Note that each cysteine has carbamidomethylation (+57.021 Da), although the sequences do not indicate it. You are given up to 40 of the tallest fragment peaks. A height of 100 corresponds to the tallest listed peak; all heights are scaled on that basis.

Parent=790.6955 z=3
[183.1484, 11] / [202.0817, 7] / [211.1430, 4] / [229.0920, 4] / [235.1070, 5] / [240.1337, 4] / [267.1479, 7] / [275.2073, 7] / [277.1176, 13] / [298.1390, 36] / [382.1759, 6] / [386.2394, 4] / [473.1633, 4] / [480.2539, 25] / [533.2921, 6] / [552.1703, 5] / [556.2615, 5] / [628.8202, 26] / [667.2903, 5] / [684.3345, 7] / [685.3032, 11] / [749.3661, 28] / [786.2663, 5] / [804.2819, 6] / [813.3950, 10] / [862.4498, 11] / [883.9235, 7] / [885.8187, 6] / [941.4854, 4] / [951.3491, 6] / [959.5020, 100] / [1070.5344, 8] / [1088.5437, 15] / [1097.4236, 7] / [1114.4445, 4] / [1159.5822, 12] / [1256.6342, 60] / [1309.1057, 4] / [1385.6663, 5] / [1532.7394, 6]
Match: SSSNNNSFFEPAEPLSEEEKK (very high)
PTMs: none
Calculated monoisotopic mass: 2369.0659 Da
Error: -0.5 ppm
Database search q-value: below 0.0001
Source protein: Lon protease homolog, mitochondrial (PIM1, G0S8D7)
Residues: 74-94
Residues the ladder does not order: S1-N6, S7-F8, S16-E17
Fragment ions: internal PL-28 183.1484, internal SN 202.0817, internal PL 211.1430, internal NN 229.0920, internal SF 235.1070, y4^2 267.1479, y2 275.2073, internal FE 277.1176, internal EPA 298.1390, internal SFF 382.1759, y3-18 386.2394, b5-17 473.1633, y8^2 480.2539, y4 533.2921, internal PLSEE 556.2615, y11^2 628.8202, y12-18^2 684.3345, internal PLSEEE 685.3032, y6 749.3661, y7 862.4498, y15^2 883.9235, y8-18 941.4854, y8 959.5020, y9-18 1070.5344, y9 1088.5437, b10-17 1097.4236, b10 1114.4445, y10 1159.5822, y11 1256.6342, y12 1385.6663, y13 1532.7394

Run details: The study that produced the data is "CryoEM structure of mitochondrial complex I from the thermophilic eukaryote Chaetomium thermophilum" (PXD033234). The sample comes from Thermochaetoides thermophila. Sample conditions: material: purified mitochondrial complex I. Enzymatic digestion was performed using trypsin. Fragmentation: HCD; instrument: Orbitrap Fusion Lumos.